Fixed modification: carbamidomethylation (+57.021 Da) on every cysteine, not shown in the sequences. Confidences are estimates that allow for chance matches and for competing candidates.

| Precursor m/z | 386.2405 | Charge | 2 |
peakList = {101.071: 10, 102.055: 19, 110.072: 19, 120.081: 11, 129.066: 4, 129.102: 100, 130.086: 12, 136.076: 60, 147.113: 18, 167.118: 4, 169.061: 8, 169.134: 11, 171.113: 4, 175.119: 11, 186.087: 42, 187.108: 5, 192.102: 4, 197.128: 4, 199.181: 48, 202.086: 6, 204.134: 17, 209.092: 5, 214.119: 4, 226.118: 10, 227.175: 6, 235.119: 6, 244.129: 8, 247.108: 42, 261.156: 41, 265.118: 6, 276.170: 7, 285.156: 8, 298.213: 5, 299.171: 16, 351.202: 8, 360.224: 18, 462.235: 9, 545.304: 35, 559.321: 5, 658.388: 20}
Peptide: ILGQVNK (confidence 0.99)
Chemical formula: C34H62N10O10
Monoisotopic mass: 770.4650 Da
Error: +1.8 ppm
Matched intensity: 50%
From protein: Complement C5 (C5, A0A9L0RMF3)
Residues: 1085-1091
Observed mass: 770.466 Da
Order not shown by the fragments: G3-Q4
Peak assignments: 129.102 [y1-H2O+]; 199.181 [a2+]; 261.156 [y2+]; 545.304 [y5+]; 658.388 [y6+]; 360.224 [y3+]; 147.113 [y1+]; 299.171 [int(LGQ)]; 130.086 [y1-NH3+]; 101.071 [immonium Q]; 244.129 [y2-NH3+]; 285.156 [int(GQV)]; 227.175 [b2+]

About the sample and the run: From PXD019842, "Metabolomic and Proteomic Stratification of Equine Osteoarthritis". The sample was prepared from Equus caballus. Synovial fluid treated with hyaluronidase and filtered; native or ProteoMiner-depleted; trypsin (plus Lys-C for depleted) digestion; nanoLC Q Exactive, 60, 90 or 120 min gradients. The sample: material: synovial fluid; extract: ProteoMiner depleted. The protease here was trypsin. Data acquired on Q Exactive.